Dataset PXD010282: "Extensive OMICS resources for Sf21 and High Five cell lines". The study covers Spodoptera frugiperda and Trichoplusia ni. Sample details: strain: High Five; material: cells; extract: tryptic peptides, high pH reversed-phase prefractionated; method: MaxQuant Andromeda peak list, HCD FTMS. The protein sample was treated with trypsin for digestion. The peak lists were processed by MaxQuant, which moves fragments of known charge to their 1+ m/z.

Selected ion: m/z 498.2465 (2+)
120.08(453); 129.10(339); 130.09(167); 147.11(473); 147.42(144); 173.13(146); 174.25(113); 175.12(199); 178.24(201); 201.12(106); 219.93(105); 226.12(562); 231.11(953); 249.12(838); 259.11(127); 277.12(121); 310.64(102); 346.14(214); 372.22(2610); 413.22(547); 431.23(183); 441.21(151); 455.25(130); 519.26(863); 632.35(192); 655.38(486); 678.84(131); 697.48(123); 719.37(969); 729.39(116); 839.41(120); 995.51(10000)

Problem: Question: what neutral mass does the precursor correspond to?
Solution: 994.478 Da, found by subtracting 1.00728 from the m/z and multiplying the difference by 2.

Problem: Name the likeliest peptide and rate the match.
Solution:
- EFSLM[Oxidation]PQK: very high, 99%

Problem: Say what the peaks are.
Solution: y1 = 147.11, y3 = 372.22, y4 = 519.26, y5 = 632.35, y6 = 719.37, b2 = 277.12, y1-H2O = 129.10, y1-NH3 = 130.09, y6-CH4SO = 655.38, b2-H2O = 259.11, b3-H2O = 346.14, a2 = 249.12, F immonium = 120.08